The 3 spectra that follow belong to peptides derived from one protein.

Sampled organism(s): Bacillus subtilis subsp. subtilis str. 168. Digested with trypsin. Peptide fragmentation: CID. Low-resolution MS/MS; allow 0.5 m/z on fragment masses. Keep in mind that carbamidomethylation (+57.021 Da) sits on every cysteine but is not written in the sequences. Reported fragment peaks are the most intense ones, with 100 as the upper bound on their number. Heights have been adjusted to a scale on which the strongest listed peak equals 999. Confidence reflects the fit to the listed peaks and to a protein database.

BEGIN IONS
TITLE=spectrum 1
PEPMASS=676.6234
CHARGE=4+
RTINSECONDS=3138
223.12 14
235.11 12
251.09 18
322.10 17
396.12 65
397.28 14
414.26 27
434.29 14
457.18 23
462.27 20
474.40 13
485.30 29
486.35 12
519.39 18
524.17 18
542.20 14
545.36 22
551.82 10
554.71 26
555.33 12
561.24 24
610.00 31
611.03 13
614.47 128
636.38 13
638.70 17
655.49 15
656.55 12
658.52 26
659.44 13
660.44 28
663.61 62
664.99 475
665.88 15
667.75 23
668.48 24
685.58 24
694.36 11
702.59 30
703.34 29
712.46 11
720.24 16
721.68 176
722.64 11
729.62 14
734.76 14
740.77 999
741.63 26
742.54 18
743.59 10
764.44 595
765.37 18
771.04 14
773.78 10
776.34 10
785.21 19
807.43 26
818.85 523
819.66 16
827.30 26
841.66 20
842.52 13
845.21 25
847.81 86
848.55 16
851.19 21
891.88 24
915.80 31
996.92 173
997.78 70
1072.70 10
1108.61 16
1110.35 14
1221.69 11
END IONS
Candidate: YSYAGGIPLETLIPKERIDAIVER (prob. 0.99)
Peaks accounted for: 663.61 y11(2+), 827.30 y14(2+), 891.88 y15(2+), 996.92 y17(2+), 664.99 y17(3+), 721.68 y19(3+), 740.77 y20(3+), 764.44 y21(3+), 818.85 y22(3+), 847.81 y23(3+), 414.26 b3, 485.30 b4, 486.35 b4+i

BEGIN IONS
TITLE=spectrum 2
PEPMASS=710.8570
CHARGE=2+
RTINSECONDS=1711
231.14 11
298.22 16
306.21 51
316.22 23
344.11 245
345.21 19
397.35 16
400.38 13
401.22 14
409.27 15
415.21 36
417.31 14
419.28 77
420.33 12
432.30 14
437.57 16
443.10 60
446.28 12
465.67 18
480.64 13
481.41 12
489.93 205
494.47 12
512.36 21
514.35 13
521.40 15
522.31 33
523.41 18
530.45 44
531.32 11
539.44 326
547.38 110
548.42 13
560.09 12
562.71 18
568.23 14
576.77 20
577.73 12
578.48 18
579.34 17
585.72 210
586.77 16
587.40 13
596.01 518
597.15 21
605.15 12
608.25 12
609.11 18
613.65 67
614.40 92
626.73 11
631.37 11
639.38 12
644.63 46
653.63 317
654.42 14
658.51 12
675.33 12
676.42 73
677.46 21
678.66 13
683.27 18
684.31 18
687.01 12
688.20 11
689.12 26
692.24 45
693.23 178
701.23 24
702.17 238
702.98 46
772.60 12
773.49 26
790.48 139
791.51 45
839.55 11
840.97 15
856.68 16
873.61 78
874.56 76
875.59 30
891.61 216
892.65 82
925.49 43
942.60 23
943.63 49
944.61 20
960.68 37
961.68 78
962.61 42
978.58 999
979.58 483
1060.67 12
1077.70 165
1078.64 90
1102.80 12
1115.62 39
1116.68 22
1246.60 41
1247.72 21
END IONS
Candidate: DDLVSTNEKIMR (prob. 0.99)
Peaks accounted for: 306.21 y2, 419.28 y3, 547.38 y4, 676.42 y5, 790.48 y6, 891.61 y7, 978.58 y8, 489.93 y8(2+), 1077.70 y9, 539.44 y9(2+), 596.01 y10(2+), 653.63 y11(2+), 344.11 b3, 1115.62 b10, 1246.60 b11, 773.49 y6-NH3, 873.61 y7-H2O, 960.68 y8-H2O, 512.36 b5-H2O, 316.22 a3, 415.21 a4, 702.17 p-H2O(2+), 420.33 y3+i, 548.42 y4+i, 677.46 y5+i, 791.51 y6+i, 892.65 y7+i, 979.58 y8+i, 1078.64 y9+i, 1116.68 b10+i, 1247.72 b11+i

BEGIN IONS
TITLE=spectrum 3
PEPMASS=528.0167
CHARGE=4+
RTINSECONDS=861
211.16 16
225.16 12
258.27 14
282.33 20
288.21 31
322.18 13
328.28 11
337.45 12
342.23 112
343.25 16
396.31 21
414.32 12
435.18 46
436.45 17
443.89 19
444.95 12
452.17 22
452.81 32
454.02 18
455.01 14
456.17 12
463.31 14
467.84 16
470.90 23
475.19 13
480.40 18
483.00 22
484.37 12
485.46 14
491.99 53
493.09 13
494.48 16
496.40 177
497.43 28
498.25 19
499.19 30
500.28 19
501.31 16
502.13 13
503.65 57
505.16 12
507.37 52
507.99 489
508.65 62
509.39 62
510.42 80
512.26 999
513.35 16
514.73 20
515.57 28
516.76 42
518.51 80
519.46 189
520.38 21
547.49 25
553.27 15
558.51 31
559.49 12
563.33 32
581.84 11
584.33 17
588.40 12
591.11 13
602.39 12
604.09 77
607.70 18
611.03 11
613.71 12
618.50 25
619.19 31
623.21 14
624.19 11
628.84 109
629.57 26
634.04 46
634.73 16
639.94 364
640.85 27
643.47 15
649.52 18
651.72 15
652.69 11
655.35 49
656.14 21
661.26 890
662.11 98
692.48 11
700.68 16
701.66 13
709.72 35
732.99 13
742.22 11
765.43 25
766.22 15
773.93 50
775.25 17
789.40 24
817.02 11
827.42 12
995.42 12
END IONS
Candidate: KPGM[Oxidation]SRDDLVSTNEKIM[Oxidation]R (prob. 0.95)
Peaks accounted for: 435.18 y3, 563.33 y4, 547.49 y9(2+), 628.84 y16(3+), 452.17 b8(2+), 508.65 b9(2+), 773.93 b14(2+), 789.40 y6-NH3, 499.19 b5-H2O, 510.42 b14-H2O(3+), 661.26 y11(2+) or y17(3+)

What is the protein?
Malate dehydrogenase (mdh, P49814).

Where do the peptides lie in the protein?
KPGMSRDDLVSTNEKIMR (88-105), DDLVSTNEKIMR (94-105), YSYAGGIPLETLIPKERIDAIVER (190-213).

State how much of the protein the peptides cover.
Coverage = 42/312 residues = 13%.